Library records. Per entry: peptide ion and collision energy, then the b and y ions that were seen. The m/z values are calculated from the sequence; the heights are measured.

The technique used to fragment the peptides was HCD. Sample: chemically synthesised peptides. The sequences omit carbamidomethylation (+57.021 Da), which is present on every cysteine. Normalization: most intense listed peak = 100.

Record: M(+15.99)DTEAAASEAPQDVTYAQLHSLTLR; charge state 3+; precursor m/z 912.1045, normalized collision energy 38
175.119	42	y1
263.070	100	b2
288.203	11	y2
364.117	28	b3
389.251	12	y3
484.288	21	y8^2+
493.160	13	b4
502.335	12	y4
564.197	10	b5
589.367	45	y5
726.426	55	y6
839.510	35	y7
871.465	16	y15^2+
967.568	40	y8
1038.605	52	y9
1201.669	39	y10
1302.716	61	y11
1401.785	29	y12
1516.812	23	y13
1741.923	27	y15

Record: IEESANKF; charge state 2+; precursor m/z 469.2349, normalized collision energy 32
166.086	45	y1
240.134	1	y4^2+
243.134	98	b2
283.650	2	y5^2+
294.181	39	y2
372.177	10	b3
386.695	3	b7^2+
408.224	30	y3
479.261	18	y4
566.293	53	y5
695.336	100	y6
824.378	87	y7

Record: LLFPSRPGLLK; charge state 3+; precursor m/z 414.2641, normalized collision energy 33
147.113	32	y1
187.144	1	y3^2+
227.175	24	b2
260.197	12	y2
373.281	1	y3
385.748	4	y7^2+
430.302	1	y4
434.274	100	y8^2+
507.808	31	y9^2+
527.355	8	y5
564.350	1	y10^2+
683.456	3	y6
770.488	23	y7
867.541	52	y8
981.588	1	b9
1014.609	1	y9

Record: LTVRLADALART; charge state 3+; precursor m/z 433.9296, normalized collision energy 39
120.066	9	y1
215.139	22	b2
230.648	3	y4^2+
235.658	7	b4^2+
266.166	1	y5^2+
276.167	14	y2
292.200	1	b5^2+
347.204	82	y3
385.232	1	b7^2+
420.751	1	b8^2+
460.288	37	y4
470.309	19	b4
493.791	11	y9^2+
531.325	59	y5
543.325	100	y10^2+
583.393	2	b5
593.849	54	y11^2+
646.352	16	y6
654.430	2	b6
717.389	15	y7
769.457	26	b7
830.473	17	y8
840.494	12	b8

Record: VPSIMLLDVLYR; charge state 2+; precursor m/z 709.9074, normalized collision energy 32
175.119	18	y1
197.128	36	b2
284.160	42	b3
338.182	14	y2
397.245	17	b4
451.266	14	y3
511.789	1	y8^2+
528.285	9	b5
550.335	49	y4
568.331	1	y9^2+
641.369	5	b6
660.373	55	y11^2+
665.362	52	y5
754.453	1	b7
778.446	74	y6
869.480	4	b8
891.530	76	y7
968.549	1	b9
1022.570	100	y8
1081.633	1	b10
1135.654	28	y9
1222.686	63	y10
1319.739	11	y11

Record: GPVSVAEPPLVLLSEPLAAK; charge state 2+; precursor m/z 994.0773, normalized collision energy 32
147.113	2	y1
155.081	4	b2
218.150	2	y2
254.150	6	b3
289.187	4	y3
341.182	29	b4
440.250	18	b5
499.324	26	y5
511.287	10	b6
628.366	4	y6
640.330	16	b7
674.416	29	y13^2+
715.398	9	y7
828.483	7	y8
941.567	8	y9
1040.635	2	y10
1046.588	2	b11
1153.719	2	y11
1250.772	12	y12
1347.825	100	y13
1476.867	13	y14
1547.904	21	y15
1646.973	5	y16

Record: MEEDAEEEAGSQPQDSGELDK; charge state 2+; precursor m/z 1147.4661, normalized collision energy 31
147.113	3	y1
261.090	17	b2
262.140	8	y2
375.224	8	y3
390.133	9	b3
505.160	9	b4
561.288	10	y5
576.197	7	b5
648.320	27	y6
705.240	8	b6
763.347	12	y7
834.282	8	b7
891.405	3	y8
963.325	8	b8
988.458	100	y9
1034.362	7	b9
1091.383	4	b10
1116.517	5	y10
1203.549	6	y11
1260.570	33	y12
1331.607	26	y13
1460.650	15	y14
1589.693	11	y15

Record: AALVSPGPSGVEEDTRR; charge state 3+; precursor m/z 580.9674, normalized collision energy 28
143.081	4	b2
175.119	2	y1
216.638	1	y3^2+
256.166	22	b3
338.672	1	y5^2+
355.234	5	b4
432.268	2	y3
442.266	3	b5
481.239	1	y8^2+
547.295	1	y4
573.281	3	y10^2+
601.792	10	y11^2+
650.318	79	y12^2+
676.337	1	y5
693.834	100	y13^2+
743.368	48	y14^2+
799.910	12	y15^2+
805.380	1	y6
835.429	1	y16^2+

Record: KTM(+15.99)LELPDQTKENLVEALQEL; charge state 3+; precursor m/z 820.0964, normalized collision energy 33
132.102	47	y1
230.150	6	b2
261.145	17	y2
377.185	7	b3
389.203	22	y3
490.269	10	b4
502.287	4	y4
536.771	2	b9^2+
573.324	3	y5
619.312	33	b5
651.342	2	b11^2+
702.367	3	y6
715.863	7	b12^2+
732.396	100	b6
772.885	33	b13^2+
801.435	2	y7
815.420	13	y14^2+
829.427	62	b14^2+
863.947	2	y15^2+
878.961	27	b15^2+
920.489	5	y16^2+
943.482	30	b16^2+
944.476	24	b8
979.001	37	b17^2+
1035.543	11	b18^2+
1072.534	8	b9
1099.572	4	b19^2+
1173.582	8	b10

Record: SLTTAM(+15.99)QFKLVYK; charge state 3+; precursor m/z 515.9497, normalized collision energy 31
147.113	66	y1
201.123	100	b2
310.176	66	y2
403.219	9	b4
409.245	11	y3
536.797	30	y8^2+
572.315	64	y9^2+
622.839	47	y10^2+
650.424	13	y5
673.363	100	y11^2+
797.492	22	y6
925.551	13	y7
1072.586	12	y8

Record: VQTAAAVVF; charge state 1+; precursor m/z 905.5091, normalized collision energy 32
166.086	2	y1
228.134	81	b2
265.155	12	y2
329.182	45	b3
400.219	24	b4
471.256	47	b5
542.293	100	b6
641.362	30	b7
740.430	2	b8

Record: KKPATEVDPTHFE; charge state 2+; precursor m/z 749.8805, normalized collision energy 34
148.060	9	y1
257.197	46	b2
295.129	22	y2
354.250	3	b3
425.287	5	b4
432.188	57	y3
533.235	9	y4
602.820	9	b11^2+
621.786	22	y11^2+
630.288	100	y5
655.377	3	b6
676.354	5	b12^2+
685.833	12	y12^2+
745.315	25	y6
754.446	4	b7
844.384	14	y7
869.473	15	b8
973.426	7	y8
1067.573	10	b10
1074.474	20	y9
1145.511	12	y10
1242.564	57	y11

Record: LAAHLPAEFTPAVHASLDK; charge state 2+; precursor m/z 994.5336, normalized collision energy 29
147.113	1	y1
185.128	1	b2
262.140	1	y2
375.224	1	y3
393.224	61	b4
462.256	6	y4
506.309	100	b5
533.293	6	y5
603.361	2	b6
670.352	15	y6
674.398	2	b7
728.391	2	b14^2+
741.883	2	y14^2+
763.909	3	b15^2+
769.420	2	y7
798.425	6	y15^2+
803.441	3	b8
807.425	2	b16^2+
866.954	8	y16^2+
902.473	5	y17^2+
921.481	8	b18^2+
937.510	14	y9
1038.558	6	y10
1051.557	3	b10
1185.626	6	y11
1314.669	3	y12
1318.715	5	b13
1385.706	3	y13
1455.774	2	b14
1482.759	99	y14
1526.811	2	b15
1595.843	8	y15

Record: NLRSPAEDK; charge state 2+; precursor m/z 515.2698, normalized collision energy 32
147.113	55	y1
228.134	6	b2
262.140	95	y2
284.664	2	b5^2+
320.182	2	b6^2+
384.235	15	b3
384.704	2	b7^2+
391.182	8	y3
401.706	3	y7^2+
442.217	2	b8^2+
458.248	6	y8^2+
462.219	3	y4
471.267	12	b4
559.272	8	y5
568.320	1	b5
639.357	35	b6
646.304	12	y6
768.400	100	b7
802.405	11	y7
883.427	77	b8
915.489	1	y8